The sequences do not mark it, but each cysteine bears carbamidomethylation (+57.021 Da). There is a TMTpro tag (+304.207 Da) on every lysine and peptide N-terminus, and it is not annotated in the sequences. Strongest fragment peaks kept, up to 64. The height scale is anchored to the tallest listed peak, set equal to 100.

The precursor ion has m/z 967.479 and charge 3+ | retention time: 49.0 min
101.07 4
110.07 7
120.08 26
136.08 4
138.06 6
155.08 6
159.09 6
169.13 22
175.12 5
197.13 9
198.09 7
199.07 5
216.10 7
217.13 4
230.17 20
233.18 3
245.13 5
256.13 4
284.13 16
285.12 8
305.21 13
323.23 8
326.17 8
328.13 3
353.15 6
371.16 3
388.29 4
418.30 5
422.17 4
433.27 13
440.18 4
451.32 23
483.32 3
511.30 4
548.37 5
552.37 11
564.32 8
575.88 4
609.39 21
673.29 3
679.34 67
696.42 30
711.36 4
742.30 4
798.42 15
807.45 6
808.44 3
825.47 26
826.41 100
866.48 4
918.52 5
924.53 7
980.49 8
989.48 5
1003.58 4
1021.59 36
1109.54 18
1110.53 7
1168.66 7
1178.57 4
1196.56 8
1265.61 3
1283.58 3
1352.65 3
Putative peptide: QMDFPGESSSQSFFPVESGTK 0.90
PTMs: only the fixed ones
Elemental formula: C116[13C]14H196N26[15N]4O42S
Calculated monoisotopic mass: 2899.4195 Da
Explained intensity: 77%
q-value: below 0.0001
Order not shown by the fragments: P5-G6, S9-F13
Marked peaks: 101.07 -> Imm-Q, 120.08 -> Imm-F, 155.08 -> internal PG, 169.13 -> internal PV-CO, 197.13 -> internal PV, 198.09 -> internal SQ-H2O, 216.10 -> internal SQ, 217.13 -> internal FP-CO, 245.13 -> internal FP, 284.13 -> internal PGE, 305.21 -> tag ion, 326.17 -> internal PVE, 371.16 -> internal PGES, 433.27 -> b1, 451.32 -> y1, 511.30 -> y7++, 552.37 -> y2, 564.32 -> b2, 609.39 -> y3, 679.34 -> b3, 696.42 -> y4, 798.42 -> a4, 807.45 -> y5-H2O, 808.44 -> y5-NH3, 825.47 -> y5, 826.41 -> b4, 924.53 -> y6, 980.49 -> b6, 1003.58 -> y7-H2O, 1021.59 -> y7, 1109.54 -> b7, 1168.66 -> y8, 1196.56 -> b8

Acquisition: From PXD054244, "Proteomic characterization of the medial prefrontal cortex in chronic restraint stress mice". The sample derives from Mus musculus. Experimental condition: material: medial prefrontal cortex. Proteins were proteolysed with trypsin. Note that the instrument was Orbitrap Fusion Lumos.